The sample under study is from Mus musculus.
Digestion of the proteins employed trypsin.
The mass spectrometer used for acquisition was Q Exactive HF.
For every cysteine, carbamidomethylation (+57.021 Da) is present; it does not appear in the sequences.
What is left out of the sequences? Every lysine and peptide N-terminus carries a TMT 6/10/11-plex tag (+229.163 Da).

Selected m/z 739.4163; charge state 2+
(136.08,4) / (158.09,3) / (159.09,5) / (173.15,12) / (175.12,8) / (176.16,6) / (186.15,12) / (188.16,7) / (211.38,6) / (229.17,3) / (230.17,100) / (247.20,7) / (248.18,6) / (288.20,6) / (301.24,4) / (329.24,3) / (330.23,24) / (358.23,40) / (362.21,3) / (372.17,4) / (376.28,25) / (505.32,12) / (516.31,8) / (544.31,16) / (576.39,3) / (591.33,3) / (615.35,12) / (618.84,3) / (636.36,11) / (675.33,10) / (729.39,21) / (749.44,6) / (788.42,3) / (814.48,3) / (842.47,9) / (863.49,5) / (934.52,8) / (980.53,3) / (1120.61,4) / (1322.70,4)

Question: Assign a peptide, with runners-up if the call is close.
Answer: QWANLMEK
Confidence in the match: confident, 99%
Alternative assignments: none close

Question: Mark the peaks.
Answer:
ion	m/z
intact tag	230.17
b1	358.23
y1	376.28
a1	330.23
b4	729.39
b2	544.31
y2	505.32
b3	615.35
y3	636.36
b5	842.47
a2	516.31
y6	934.52
y4	749.44
immonium W	159.09
y5	863.49
y7	1120.61
int WAN	372.17
a5	814.48

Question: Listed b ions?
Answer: b1, b2, b3, b4 and b5.

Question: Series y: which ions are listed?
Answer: y1, y2, y3, y4, y5, y6 and y7.